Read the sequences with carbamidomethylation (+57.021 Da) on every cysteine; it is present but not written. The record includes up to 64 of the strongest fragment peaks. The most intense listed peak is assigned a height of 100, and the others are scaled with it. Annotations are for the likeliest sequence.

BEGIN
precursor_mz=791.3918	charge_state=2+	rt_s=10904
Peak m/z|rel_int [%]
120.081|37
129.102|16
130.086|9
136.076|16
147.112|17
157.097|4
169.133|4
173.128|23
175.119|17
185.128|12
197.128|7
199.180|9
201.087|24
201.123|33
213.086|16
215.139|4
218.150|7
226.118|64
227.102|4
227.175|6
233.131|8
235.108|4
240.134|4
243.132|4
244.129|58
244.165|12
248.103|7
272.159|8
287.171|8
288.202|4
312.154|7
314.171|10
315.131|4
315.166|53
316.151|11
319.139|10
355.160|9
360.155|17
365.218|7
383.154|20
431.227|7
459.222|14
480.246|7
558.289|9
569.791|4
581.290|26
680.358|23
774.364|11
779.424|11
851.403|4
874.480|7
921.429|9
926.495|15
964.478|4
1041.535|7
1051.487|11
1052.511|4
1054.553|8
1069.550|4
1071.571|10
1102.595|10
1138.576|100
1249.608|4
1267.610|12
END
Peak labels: y10 at 1138.58, b2-H2O at 226.12, b2 at 244.13, b3 at 315.17, immonium F at 120.08, y2-NH3 at 201.12, y5 at 581.29, int. AE at 201.09, y6 at 680.36, y1 at 147.11, int. PDF at 360.16, y1-H2O at 129.10, int. PD at 213.09, y8 at 926.50, int. PDFV at 459.22, y11 at 1267.61, int. LA at 185.13, int. VTD at 316.15, y7 at 779.42, int. LAE at 314.17, int. PDFVV at 558.29, y1-NH3 at 130.09, a3 at 287.17, y3 at 365.22, y4 at 480.25, y2 at 218.15, y11-H2O at 1249.61, y10^2 at 569.79, int. EP at 227.10
Proposed sequence: [+43.0058]-SLAEPDFVVTDFAK
Probability: 99%
Molecular formula: C72H108N16O24; Error: -2.0 ppm; Share of listed intensity explained: 69%; Backbone bonds with an ion: 11 of 13; Protein match: Ubiquitin-like modifier-activating enzyme 1 (UBA1, P22314); Protein's organism: Homo sapiens; Measured neutral mass: 1580.769 Da; Order not shown by the fragments: S1-L2, P5-D6

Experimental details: The biological source of the sample is Homo sapiens. Conditions of this sample: run type: fraction series; strain: HEK293; material: cells; dose: 250 µg peptide; fraction: 01. The technique used to fragment the peptides was HCD.